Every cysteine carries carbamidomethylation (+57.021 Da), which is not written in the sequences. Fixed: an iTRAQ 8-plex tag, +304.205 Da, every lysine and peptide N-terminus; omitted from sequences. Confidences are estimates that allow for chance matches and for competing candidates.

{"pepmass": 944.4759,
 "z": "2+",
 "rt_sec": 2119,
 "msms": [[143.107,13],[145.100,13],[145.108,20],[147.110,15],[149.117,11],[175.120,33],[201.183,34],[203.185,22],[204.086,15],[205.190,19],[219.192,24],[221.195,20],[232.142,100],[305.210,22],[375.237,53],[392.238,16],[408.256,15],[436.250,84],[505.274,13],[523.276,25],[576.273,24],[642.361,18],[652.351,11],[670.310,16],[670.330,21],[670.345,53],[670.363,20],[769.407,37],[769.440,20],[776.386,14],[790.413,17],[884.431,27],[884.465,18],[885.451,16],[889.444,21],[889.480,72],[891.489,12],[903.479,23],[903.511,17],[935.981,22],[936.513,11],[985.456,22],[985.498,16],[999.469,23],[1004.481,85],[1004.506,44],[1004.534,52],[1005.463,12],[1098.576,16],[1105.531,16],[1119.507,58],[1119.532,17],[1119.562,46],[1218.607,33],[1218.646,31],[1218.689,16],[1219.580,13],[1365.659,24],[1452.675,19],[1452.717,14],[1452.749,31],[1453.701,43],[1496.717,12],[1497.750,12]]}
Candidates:
1. MSFVNDLTVTQDGR picked at isotope +1 (prob. 0.85)
2. SYDLSDITQADLSR (prob. 0.10)
The fragments do not clearly separate these candidates.
Monoisotopic mass: 1885.9511 Da; Backbone bonds with an ion: 10 of 13
Labelled peaks (best match): 175.120 y1, 232.142 y2, 576.273 y5, 776.386 y7, 889.480 y8, 1004.506 y9, 436.250 b1, 523.276 b2, 670.345 b3, 769.407 b4, 505.274 b2-H2O, 652.351 b3-H2O, 408.256 a1, 642.361 a3, 305.210 whole tag

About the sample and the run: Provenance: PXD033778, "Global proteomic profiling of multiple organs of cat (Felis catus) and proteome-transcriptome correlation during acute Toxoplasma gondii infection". This one is from Felis catus. The sample: time: 7 days post-infection. Cleaved with trypsin. Recorded on TripleTOF 5600.